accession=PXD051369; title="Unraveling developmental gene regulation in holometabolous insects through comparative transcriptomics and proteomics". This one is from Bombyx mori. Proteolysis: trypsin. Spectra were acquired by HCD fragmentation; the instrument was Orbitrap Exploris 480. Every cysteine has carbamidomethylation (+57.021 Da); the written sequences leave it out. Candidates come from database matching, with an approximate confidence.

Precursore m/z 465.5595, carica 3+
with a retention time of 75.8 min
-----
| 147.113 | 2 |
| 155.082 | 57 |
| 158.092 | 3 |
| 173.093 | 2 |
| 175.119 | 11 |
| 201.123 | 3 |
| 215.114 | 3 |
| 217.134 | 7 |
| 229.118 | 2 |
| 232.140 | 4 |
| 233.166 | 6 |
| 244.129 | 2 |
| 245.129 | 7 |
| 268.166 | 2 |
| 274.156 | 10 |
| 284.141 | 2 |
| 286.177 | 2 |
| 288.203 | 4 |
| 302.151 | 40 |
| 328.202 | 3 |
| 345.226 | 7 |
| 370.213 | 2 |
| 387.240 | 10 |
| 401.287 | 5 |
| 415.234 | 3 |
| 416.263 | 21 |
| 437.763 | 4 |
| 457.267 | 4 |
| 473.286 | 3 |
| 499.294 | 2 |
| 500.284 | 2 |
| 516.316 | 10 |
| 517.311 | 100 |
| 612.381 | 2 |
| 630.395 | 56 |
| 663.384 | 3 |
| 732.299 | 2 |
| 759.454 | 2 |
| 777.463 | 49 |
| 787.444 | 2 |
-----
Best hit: DKM(ox)PDEFDILR
Probability correct: 0.90
Modifications: oxidation on M3; Theoretical neutral mass: 1393.6548 Da; Bond coverage: 6 of 10; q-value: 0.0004; From protein: Uncharacterized protein (692619, A0A8R2M5A9); Location: 123-133; Measured neutral mass: 1393.657 Da; Order taken from the database: D1-K2, M3-E6
Identified fragments:
| m/z | ion |
|---|---|
| 175.119 | y1 +R |
| 288.203 | y2 +L |
| 401.287 | y3 +I |
| 516.316 | y4 +D |
| 663.384 | y5 +F |
| 244.129 | b2 +DK |
| 158.092 | y1-NH3 |
| 499.294 | y4-NH3 |
Looks chimeric with: GPFITALGR [z=2] - b2 155.082, y2 232.140, b3 302.151, y3 345.226, b4 415.234, y4 416.263, y5 517.311, y6 630.395, y7 777.463